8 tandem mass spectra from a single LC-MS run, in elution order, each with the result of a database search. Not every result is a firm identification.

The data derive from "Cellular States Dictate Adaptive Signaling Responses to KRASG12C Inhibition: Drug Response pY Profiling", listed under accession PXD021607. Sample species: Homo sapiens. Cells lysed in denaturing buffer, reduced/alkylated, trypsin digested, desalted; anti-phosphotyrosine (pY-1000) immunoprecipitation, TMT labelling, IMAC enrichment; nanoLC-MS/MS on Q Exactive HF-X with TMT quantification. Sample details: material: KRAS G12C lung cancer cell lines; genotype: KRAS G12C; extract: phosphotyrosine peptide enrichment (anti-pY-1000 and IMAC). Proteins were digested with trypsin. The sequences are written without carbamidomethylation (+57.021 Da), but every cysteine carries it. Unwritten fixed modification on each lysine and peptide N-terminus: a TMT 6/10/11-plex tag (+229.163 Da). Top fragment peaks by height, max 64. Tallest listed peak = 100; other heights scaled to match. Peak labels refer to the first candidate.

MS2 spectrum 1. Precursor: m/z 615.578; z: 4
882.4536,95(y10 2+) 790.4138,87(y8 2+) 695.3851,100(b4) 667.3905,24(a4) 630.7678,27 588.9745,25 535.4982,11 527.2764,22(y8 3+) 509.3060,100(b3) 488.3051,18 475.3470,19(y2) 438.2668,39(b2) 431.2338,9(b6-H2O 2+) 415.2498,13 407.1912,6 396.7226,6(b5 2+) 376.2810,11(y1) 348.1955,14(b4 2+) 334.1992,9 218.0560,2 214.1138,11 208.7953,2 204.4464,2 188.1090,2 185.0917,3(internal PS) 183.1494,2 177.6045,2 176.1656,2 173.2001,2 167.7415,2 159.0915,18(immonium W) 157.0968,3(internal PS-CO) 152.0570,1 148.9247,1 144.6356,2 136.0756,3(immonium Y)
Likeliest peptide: AHAWPSPYKDY(ph)EVK with an M+1 precursor
Estimated probability: 70%
Other possibilities: AHAWPSPY(ph)KDYEVK with an M+1 precursor - 20%

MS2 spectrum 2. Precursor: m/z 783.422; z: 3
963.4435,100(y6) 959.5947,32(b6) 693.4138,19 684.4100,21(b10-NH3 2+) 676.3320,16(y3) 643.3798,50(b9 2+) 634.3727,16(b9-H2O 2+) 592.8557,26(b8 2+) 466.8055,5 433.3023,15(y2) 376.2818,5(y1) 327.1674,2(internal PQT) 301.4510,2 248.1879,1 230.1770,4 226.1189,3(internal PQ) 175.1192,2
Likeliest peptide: LRPLSYPQTVGETY(ph)GK with an M+1 precursor
Estimated probability: 90%
PTMs: phosphorylation on Y14 | Intensity explained: 90%

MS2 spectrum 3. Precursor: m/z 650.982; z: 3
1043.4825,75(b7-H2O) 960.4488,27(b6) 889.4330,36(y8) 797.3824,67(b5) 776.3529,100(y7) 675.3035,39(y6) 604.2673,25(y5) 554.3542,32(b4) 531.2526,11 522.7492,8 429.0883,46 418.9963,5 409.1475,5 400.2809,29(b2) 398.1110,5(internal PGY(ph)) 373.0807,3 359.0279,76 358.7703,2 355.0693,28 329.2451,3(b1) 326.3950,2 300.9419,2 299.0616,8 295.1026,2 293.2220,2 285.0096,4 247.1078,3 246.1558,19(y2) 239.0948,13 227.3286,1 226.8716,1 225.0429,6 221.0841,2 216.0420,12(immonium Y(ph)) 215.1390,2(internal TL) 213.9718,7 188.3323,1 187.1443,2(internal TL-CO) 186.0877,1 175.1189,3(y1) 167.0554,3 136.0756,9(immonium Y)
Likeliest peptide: VAPGY(ph)YTLTADQDAR with an M+1 precursor
Estimated probability: 98%
PTMs: phosphorylation on Y5 | Intensity explained: 67%

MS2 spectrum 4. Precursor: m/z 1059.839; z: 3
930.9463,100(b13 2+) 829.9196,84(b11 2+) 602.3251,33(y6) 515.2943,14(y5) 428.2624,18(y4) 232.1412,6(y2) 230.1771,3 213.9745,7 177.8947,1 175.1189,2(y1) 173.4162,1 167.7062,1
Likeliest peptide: SYKAPYTCGGDSDQY(ph)VLMSSPVGR with an M+1 precursor
Estimated probability: 75%
Other possibilities: other - 25%

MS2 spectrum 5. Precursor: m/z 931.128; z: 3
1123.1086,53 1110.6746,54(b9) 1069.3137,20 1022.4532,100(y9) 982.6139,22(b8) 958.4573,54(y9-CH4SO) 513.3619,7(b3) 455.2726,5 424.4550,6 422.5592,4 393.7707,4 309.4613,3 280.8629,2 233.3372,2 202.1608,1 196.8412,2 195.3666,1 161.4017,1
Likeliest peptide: VLAPASTLQSSY(ph)QIPTENSM(ox)TAR with an M+1 precursor
Estimated probability: 55%
Other possibilities: other - 45%

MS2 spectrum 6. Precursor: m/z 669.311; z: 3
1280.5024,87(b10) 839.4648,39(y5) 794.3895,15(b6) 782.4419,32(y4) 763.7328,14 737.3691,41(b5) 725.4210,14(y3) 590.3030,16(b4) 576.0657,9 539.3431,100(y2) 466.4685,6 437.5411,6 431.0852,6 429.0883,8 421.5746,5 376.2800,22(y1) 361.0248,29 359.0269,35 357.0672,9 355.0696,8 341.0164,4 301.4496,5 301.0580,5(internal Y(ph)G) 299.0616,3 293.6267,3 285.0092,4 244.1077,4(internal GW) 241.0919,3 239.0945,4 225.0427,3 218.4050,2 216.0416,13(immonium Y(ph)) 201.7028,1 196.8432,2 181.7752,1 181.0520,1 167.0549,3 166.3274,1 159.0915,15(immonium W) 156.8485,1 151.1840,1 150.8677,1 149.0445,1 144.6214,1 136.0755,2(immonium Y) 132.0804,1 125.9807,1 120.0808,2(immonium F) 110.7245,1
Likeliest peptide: DGTSFGEY(ph)GGWYK with an M+1 precursor
Estimated probability: 99%
PTMs: phosphorylation on Y8 | Intensity explained: 69%

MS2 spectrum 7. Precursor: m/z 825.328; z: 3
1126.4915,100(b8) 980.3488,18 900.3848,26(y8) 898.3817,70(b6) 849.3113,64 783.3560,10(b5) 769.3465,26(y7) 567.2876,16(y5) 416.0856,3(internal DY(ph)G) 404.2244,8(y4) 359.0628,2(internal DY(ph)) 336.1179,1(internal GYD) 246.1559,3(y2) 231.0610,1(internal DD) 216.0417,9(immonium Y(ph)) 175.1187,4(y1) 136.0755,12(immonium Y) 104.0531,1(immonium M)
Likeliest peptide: SMGYDDLDY(ph)GM(ox)MSDYGTAR with an M+1 precursor
Estimated probability: 98%
PTMs: phosphorylation on Y9 and oxidation on M11 | Intensity explained: 78%

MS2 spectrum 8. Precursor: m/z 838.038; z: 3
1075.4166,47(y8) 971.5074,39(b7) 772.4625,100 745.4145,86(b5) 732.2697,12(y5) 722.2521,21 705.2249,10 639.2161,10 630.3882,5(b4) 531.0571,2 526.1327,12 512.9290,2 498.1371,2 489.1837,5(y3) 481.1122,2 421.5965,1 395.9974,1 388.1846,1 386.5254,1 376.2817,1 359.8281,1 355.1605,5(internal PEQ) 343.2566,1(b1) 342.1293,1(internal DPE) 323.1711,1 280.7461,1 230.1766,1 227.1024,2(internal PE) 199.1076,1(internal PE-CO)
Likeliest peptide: LVGMDPEQAS(ph)VTNQNEY(ph)AR with an M+1 precursor
Estimated probability: 80%
Other possibilities: LVGMDPEQASVT(ph)NQNEY(ph)AR with an M+1 precursor - 10%